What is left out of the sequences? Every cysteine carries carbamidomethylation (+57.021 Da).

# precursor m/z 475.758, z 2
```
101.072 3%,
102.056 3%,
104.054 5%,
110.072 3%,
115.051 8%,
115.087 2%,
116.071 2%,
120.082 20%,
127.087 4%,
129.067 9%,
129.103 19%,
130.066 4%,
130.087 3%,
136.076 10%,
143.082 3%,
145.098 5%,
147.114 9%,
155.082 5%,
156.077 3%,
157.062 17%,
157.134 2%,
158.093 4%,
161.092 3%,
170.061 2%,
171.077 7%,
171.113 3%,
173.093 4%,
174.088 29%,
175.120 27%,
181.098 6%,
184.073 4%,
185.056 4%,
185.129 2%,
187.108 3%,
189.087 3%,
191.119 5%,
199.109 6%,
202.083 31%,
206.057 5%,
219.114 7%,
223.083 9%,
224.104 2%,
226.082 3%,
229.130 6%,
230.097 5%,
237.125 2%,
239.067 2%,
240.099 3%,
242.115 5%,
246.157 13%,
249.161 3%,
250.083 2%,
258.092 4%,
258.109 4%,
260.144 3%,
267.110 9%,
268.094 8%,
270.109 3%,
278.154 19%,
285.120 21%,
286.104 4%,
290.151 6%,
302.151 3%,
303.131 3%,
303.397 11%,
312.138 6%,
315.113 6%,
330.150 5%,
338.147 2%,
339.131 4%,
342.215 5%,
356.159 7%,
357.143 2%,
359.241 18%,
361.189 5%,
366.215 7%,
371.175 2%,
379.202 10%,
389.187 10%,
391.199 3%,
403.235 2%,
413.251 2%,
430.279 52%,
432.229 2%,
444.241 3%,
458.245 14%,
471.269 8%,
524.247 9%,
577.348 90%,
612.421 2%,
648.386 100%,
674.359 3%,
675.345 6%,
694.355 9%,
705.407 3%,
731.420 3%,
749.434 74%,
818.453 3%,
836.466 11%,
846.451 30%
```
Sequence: NSTAFAIAR
Match confidence: 0.99
Modified residues: none; Formula: C41H67N13O13; Monoisotopic mass: 949.4981 Da; Matched intensity: 62%; Bonds covered: 8 of 8; Source protein: AT02348p (UQCR-C2, Q9VV75); Location: 87-95; Measured neutral mass: 949.501 Da; Cleavage: one end was not made by the enzyme; Order not fixed by the main ion series: none
Annotation: 120.082 -> immonium F | 145.098 -> TA-CO internal | 155.082 -> TA-H2O internal | 157.134 -> AI-CO internal | 158.093 -> y1-NH3 | 161.092 -> ST-CO internal | 171.077 -> ST-H2O internal | 173.093 -> TA internal | 174.088 -> a2 | 175.120 -> y1 | 184.073 -> b2-H2O | 185.056 -> b2-NH3 | 185.129 -> AI internal | 189.087 -> ST internal | 191.119 -> AF-CO internal | 202.083 -> b2 | 219.114 -> AF internal | 229.130 -> y2-NH3 | 246.157 -> y2 | 285.120 -> b3-H2O | 286.104 -> b3-NH3 | 290.151 -> AFA internal | 303.131 -> b3 | 342.215 -> y3-NH3 | 356.159 -> b4-H2O | 357.143 -> b4-NH3 | 359.241 -> y3 | 366.215 -> y7-H2O^2 | 391.199 -> TAFA internal | 403.235 -> AFAI internal | 413.251 -> y4-NH3 | 430.279 -> y4 | 577.348 -> y5 | 648.386 -> y6 | 731.420 -> y7-H2O | 749.434 -> y7 | 818.453 -> y8-H2O | 836.466 -> y8

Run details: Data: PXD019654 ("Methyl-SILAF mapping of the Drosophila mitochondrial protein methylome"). Source organism: Drosophila melanogaster. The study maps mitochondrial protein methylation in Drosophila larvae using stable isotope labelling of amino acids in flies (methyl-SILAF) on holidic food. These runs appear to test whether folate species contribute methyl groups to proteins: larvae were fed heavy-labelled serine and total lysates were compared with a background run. Larvae grown on holidic food with light or isotope-labelled serine; total larval proteins reduced, alkylated, trypsin-digested, desalted on C18; LC-MS/MS on Q Exactive HF. The digesting enzyme was trypsin. The method of fragmentation was HCD.